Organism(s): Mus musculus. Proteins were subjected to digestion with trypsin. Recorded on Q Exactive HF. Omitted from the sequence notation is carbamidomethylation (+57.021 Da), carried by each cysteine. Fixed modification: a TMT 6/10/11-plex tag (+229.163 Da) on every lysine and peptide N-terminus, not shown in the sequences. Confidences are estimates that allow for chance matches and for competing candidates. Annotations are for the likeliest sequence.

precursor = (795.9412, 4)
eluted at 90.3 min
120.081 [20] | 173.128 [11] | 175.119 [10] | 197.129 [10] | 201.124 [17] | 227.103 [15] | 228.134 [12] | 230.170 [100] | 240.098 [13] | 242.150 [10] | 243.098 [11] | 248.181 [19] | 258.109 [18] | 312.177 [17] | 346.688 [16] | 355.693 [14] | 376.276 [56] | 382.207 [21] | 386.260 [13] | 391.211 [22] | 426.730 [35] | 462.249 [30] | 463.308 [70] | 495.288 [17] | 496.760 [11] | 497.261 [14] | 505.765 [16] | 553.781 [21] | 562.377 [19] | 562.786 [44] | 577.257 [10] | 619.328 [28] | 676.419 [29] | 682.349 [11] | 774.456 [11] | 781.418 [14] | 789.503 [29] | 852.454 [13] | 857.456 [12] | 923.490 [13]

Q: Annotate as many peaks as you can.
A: 376.276 = y1+, 463.308 = y2+, 562.377 = y3+, 676.419 = y4+, 789.503 = y5+, 495.288 = b3+, 312.177 = b4++, 355.693 = b5++, 781.418 = b6+, 391.211 = b6++, 852.454 = b7+, 426.730 = b7++, 923.490 = b8+, 462.249 = b8++, 505.765 = b9++, 562.786 = b10++, 619.328 = b11++, 346.688 = b5-H2O++, 382.207 = b6-H2O++, 496.760 = b9-H2O++, 553.781 = b10-H2O++, 682.349 = b13-H2O++, 173.128 = internal-LS-CO, 201.124 = internal-LS, 228.134 = internal-NL, 240.098 = internal-QE-H2O, 242.150 = internal-LQ, 258.109 = internal-QE, 230.170 = tag ion, 497.261 = b9-H2O++ iso1

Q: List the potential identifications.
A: AGHQSAAASNLSGLSLQEAQQILNVSK
Est. probability: 99%
Other candidates: none in contention

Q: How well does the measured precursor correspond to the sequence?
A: m/z (calc) = 795.9399; error = +1.7 ppm.

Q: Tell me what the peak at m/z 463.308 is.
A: m/z 463.308: y2+, the last 2 residues (SK), charge 1+.

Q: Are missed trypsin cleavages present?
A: No, none.